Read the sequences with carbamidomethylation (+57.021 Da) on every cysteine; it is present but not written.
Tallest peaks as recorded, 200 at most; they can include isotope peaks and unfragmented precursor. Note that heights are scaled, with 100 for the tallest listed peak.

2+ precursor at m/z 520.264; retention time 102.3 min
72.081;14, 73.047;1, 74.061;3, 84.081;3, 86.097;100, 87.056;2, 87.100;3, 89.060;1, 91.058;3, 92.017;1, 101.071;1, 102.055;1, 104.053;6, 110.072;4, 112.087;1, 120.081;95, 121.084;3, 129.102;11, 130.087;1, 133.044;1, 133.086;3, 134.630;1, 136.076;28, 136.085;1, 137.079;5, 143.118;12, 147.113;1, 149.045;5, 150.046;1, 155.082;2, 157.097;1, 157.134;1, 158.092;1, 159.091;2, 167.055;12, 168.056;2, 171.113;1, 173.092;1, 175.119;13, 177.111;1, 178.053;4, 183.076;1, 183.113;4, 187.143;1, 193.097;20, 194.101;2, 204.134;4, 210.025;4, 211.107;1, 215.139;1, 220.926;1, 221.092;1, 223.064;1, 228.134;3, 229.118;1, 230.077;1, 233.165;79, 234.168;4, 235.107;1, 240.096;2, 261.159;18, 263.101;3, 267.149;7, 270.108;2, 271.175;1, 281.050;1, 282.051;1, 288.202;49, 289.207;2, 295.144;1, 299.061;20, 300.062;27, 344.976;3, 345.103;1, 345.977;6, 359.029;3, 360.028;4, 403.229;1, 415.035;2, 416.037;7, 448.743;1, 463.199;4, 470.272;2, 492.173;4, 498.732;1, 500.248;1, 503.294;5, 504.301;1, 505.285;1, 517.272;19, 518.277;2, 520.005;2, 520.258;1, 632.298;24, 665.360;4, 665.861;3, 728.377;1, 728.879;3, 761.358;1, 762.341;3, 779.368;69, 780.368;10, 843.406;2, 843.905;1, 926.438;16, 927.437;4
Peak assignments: 86.097 -> Imm-L/I, 87.056 -> Imm-N, 87.100 -> Imm-L/I iso1, 112.087 -> Imm-R-NH3, 120.081 -> Imm-F, 121.084 -> Imm-F iso1, 158.092 -> y1-NH3, 175.119 -> y1, 229.118 -> internal DL, 230.077 -> internal DN, 233.165 -> a2, 234.168 -> a2 iso1, 235.107 -> internal FD-CO, 261.159 -> b2, 263.101 -> internal FD, 267.149 -> internal FF-CO, 271.175 -> y2-NH3, 288.202 -> y2, 289.207 -> y2 iso1, 295.144 -> internal FF, 345.103 -> internal DND, 403.229 -> y3, 492.173 -> internal FDND, 500.248 -> y4-NH3, 517.272 -> y4, 518.277 -> y4 iso1, 632.298 -> y5, 761.358 -> y6-H2O, 762.341 -> y6-NH3, 779.368 -> y6, 780.368 -> y6 iso1, 926.438 -> y7, 927.437 -> y7 iso1
Best match: LFFDNDLR
Probability correct: 0.99
Theoretical neutral mass: 1038.5134 Da | Explained intensity: 65% | Cleavages seen: 7 of 7 | Protein's organism: Pseudomonas aeruginosa | Residues whose order the peaks leave open: none

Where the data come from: The sample comes from Pseudomonas aeruginosa PAO1. Cells lysed by sonication; protein precipitated with ammonium acetate in methanol, reduced, alkylated and digested with trypsin; nanoLC-MS/MS on an EASY-nLC 1000 with a Q Exactive Plus, label-free shotgun proteomics. Sample conditions: strain: PAO1; material: cell lysate; medium: iron-starvation medium. Cleaved with trypsin.